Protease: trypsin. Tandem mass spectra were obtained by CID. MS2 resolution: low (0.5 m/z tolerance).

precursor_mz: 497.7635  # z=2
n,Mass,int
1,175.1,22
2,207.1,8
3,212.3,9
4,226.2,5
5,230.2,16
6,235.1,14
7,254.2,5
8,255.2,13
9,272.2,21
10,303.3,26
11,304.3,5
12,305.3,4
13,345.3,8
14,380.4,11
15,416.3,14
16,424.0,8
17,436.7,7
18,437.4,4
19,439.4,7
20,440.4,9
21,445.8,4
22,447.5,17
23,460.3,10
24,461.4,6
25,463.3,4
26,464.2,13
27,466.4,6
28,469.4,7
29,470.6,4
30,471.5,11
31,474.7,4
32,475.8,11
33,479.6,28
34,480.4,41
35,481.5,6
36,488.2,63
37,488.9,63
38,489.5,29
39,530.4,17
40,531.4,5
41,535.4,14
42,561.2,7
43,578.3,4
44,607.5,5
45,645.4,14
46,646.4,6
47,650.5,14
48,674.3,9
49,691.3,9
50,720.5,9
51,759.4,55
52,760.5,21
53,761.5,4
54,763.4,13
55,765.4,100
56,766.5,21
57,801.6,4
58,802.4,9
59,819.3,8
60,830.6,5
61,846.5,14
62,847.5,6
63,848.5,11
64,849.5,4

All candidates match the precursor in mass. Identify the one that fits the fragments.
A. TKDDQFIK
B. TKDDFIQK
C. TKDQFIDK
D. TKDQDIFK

B. Matched b and y ions stand at 8 for A, 11 for B, 6 for C and 6 for D.

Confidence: very high, 99%
Annotation: {"535.4": "y4", "650.5": "y5", "765.4": "y6", "447.5": "y7²⁺", "230.2": "b2", "345.3": "b3", "460.3": "b4", "720.5": "b6", "848.5": "b7", "212.3": "b2-H2O", "830.6": "b7-H2O", "488.9": "parent-H2O²⁺", "766.5": "y6+i", "849.5": "b7+i"}